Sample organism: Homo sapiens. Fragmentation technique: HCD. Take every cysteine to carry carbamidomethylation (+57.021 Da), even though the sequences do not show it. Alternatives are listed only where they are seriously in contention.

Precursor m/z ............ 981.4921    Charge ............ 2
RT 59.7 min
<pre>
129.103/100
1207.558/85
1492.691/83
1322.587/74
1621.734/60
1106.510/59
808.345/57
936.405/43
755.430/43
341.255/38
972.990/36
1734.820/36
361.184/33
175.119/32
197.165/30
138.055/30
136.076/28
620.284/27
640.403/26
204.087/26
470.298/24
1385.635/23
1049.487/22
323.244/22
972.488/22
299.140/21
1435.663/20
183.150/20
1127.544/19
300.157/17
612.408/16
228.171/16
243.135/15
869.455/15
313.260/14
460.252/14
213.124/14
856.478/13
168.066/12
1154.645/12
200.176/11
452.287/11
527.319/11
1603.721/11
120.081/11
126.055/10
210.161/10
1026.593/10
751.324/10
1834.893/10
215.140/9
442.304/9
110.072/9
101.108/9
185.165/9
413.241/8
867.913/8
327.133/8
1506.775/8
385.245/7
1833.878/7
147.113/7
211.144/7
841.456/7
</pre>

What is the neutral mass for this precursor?
The value is 1960.970 Da, the product of (m/z − 1.00728) and 2.

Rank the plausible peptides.
#1 KVIEGLDTGLQGMCVGER | 0.99

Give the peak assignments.
a1+ = 101.108, y1+ = 175.119, a2+ = 200.176, b2-H2O+ = 210.161, b2-NH3+ = 211.144, int. IE-CO = 215.140, b2+ = 228.171, int. IE = 243.135, int. IEG = 300.157, a3+ = 313.260, b3-H2O+ = 323.244, b3+ = 341.255, y3+ = 361.184, int. IEGL = 413.241, a4+ = 442.304, b4-H2O+ = 452.287, y4+ = 460.252, b4+ = 470.298, b5+ = 527.319, a6+ = 612.408, y5+ = 620.284, b6+ = 640.403, y6+ = 751.324, b7+ = 755.430, y7+ = 808.345, b8+ = 856.478, y16++ = 867.913, y8+ = 936.405, prec-H2O++ = 972.488, prec-NH3++ = 972.990, b10+ = 1026.593, y9+ = 1049.487, y10+ = 1106.510, b11+ = 1154.645, y11+ = 1207.558, y12+ = 1322.587, y13+ = 1435.663, y14+ = 1492.691, y15-H2O+ = 1603.721, y15+ = 1621.734, y16+ = 1734.820, y17+ = 1833.878, y17+ 13C = 1834.893